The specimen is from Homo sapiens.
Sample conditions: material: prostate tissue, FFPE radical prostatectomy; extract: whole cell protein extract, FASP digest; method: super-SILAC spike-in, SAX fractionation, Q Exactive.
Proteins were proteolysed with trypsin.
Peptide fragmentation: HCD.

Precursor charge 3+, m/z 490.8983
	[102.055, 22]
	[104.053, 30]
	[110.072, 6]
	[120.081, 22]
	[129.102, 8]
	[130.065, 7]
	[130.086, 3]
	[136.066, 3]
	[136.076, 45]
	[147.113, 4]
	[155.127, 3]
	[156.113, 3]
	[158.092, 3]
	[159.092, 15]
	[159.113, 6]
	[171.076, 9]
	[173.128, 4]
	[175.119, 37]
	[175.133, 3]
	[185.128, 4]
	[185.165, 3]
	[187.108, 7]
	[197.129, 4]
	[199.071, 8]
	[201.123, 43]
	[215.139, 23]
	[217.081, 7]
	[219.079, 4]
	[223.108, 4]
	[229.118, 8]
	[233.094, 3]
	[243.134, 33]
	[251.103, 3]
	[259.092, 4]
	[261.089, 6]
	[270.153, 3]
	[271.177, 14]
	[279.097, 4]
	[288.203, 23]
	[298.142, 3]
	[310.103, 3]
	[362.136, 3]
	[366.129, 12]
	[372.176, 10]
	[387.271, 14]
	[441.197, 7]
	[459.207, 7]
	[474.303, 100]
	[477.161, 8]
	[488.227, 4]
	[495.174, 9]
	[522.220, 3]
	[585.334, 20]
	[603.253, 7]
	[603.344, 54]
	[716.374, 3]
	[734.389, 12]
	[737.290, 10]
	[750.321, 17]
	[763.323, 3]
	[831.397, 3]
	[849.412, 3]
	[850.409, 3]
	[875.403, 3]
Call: LEESYDMESVLR
Reliability: 99%
Modifications: none | Molecular formula: C62H99N15O24S | Explained intensity: 71% | Bonds covered: 10 of 11 | Taxon: Homo sapiens
Peaks accounted for:
  175.119 y(1)
  288.203 y(2)
  387.271 y(3)
  474.303 y(4)
  603.344 y(5)
  734.389 y(6)
  849.412 y(7)
  243.134 b(2)
  372.176 b(3)
  459.207 b(4)
  158.092 y(1)-17
  271.177 y(2)-17
  585.334 y(5)-18
  716.374 y(6)-18
  831.397 y(7)-18
  441.197 b(4)-18
  215.139 a(2)
  159.113 int. SV-28
  187.108 int. SV
  199.071 int. ES-18
  217.081 int. ES
  223.108 int. SY-28
  233.094 int. ME-28
  251.103 int. SY
  259.092 int. EE
  261.089 int. ME
  279.097 int. YD
  366.129 int. SYD
  495.174 int. ESYD
  102.055 imm E
  104.053 imm M
  136.076 imm Y
  850.409 y(7) M+1